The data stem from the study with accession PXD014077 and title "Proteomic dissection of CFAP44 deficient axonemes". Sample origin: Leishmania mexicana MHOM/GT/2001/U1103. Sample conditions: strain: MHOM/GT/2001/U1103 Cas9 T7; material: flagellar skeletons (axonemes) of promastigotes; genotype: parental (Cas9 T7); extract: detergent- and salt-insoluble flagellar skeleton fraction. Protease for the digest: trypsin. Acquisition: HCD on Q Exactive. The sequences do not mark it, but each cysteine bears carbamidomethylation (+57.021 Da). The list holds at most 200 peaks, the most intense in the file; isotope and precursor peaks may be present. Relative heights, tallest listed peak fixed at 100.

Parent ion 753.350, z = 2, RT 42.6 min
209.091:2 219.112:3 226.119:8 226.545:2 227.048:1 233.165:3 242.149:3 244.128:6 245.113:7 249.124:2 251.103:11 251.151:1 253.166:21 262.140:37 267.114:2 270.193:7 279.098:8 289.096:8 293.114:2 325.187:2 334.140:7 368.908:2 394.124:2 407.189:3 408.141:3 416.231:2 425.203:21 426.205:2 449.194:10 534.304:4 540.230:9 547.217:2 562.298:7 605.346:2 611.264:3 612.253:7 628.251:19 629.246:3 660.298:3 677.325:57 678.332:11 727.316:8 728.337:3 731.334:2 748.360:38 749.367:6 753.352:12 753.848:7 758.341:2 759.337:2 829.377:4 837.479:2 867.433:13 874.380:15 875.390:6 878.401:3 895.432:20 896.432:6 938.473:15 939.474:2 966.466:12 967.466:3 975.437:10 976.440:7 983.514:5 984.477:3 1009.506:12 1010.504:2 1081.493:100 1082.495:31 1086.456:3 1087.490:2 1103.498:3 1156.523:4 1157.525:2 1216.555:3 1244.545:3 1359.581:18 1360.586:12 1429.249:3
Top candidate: LRYEDAFADYDK, probability 0.99
Elemental formula: C68H96N16O23; Theoretical neutral mass: 1504.6834 Da; Matched intensity: 75%; Protein: EF-hand domain-containing protein (LMXM_11_0810, E9ANM5); Position in protein: 278-289; Residues whose order the peaks leave open: L1-R2, Y3-E4
Interpreted peaks: 219.112 (AF internal), 244.128 (y2-H2O), 245.113 (y2-NH3), 251.103 (DY-CO internal), 253.166 (b2-NH3), 262.140 (y2), 270.193 (b2), 279.098 (DY internal), 293.114 (YE internal), 334.140 (DAF internal), 394.124 (DYD internal), 407.189 (y3-H2O), 408.141 (YED internal), 416.231 (b3-NH3), 425.203 (y3), 426.205 (y3 13C), 534.304 (a4), 540.230 (y4), 562.298 (b4), 611.264 (y5), 660.298 (b5-NH3), 677.325 (b5), 678.332 (b5 13C), 731.334 (b6-NH3), 748.360 (b6), 749.367 (b6 13C), 753.352 (parent++), 753.848 (parent++ 13C), 758.341 (y6), 829.377 (y7), 867.433 (a7), 878.401 (b7-NH3), 895.432 (b7), 896.432 (b7 13C), 938.473 (a8), 939.474 (a8 13C), 966.466 (b8), 967.466 (b8 13C), 1081.493 (b9), 1082.495 (b9 13C), 1359.581 (b11), 1360.586 (b11 13C)